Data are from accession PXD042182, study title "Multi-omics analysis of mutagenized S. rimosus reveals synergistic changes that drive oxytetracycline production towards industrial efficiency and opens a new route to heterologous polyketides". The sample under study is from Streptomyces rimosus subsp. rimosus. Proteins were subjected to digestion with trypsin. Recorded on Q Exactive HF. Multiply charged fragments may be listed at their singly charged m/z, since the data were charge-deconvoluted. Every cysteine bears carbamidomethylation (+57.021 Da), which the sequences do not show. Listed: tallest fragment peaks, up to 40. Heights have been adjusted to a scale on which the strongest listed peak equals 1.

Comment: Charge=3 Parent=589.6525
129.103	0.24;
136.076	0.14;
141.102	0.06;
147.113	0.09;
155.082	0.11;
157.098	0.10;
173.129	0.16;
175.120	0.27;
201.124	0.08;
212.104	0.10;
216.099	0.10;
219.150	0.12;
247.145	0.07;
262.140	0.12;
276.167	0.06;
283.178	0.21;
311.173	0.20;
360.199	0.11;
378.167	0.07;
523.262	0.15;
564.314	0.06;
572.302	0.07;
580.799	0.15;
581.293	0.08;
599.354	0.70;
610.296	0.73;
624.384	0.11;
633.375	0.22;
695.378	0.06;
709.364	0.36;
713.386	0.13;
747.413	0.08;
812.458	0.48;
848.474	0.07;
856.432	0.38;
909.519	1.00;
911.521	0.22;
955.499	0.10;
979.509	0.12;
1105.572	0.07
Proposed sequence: LSGKPETVVFVSYANR
Confidence: firm
PTMs: none | Chemical formula: C80H127N21O24 | Calculated mass: 1765.9363 Da | Error: -0.3 ppm | Share of listed intensity explained: 49% | Bond coverage: 9 of 15 | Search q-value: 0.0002 | Observed mass: 1765.936 Da | Residues whose order the peaks leave open: L1-S2, G3-T7, A14-N15
Marked peaks: 610.30 [y5], 812.46 [b8], 856.43 [y7], 709.36 [y6], 175.12 [y1], 911.52 [b9], 283.18 [int(GKP)], 173.13 [a2], 523.26 [y4], 136.08 [imm(Y)], 713.39 [b7], 219.15 [int(VF-CO)], 360.20 [y3], 955.50 [y8], 201.12 [b2], 247.15 [int(VF)], 695.38 [b7-H2O]